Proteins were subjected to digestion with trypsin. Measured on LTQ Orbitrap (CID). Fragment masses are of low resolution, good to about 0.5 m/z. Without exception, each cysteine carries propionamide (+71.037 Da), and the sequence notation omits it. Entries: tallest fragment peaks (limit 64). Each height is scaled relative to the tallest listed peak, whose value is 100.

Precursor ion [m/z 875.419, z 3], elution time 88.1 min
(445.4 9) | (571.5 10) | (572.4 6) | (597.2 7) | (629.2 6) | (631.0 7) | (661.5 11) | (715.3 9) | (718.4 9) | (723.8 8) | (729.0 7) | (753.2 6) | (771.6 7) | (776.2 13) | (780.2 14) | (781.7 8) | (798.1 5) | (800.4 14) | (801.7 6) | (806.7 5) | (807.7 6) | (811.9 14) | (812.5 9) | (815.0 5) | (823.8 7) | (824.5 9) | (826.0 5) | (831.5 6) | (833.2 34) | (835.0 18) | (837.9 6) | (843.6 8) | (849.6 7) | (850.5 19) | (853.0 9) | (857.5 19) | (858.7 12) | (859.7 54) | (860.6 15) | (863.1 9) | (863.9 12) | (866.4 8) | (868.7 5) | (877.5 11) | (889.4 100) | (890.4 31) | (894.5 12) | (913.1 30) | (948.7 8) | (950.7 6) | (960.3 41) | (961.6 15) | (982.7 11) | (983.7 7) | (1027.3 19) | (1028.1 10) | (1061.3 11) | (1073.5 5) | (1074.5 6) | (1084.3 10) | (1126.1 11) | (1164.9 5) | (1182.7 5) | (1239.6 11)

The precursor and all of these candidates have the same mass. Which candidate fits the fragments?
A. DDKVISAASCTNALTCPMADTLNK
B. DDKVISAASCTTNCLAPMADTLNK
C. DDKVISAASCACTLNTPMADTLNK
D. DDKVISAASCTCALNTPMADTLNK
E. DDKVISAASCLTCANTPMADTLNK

Option: B; peptide: DDKVISAASCTTNCLAPMADTLNK. Per candidate, the matched b and y ions number 19 for A, 21 for B, 17 for C, 17 for D and 17 for E.

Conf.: almost certain, 99%
Assigned peaks: 661.5 [y6]; 889.4 [y8]; 445.4 [y8²⁺]; 960.3 [y9]; 1073.5 [y10]; 913.1 [y16²⁺]; 948.7 [y17²⁺]; 1027.3 [y19²⁺]; 1084.3 [y20²⁺]; 800.4 [b8]; 1061.3 [b10]; 776.2 [b14²⁺]; 833.2 [b15²⁺]; 982.7 [b18²⁺]; 1126.1 [b21²⁺]; 1182.7 [b22²⁺]; 1239.6 [b23²⁺]; 890.4 [y8 isotope]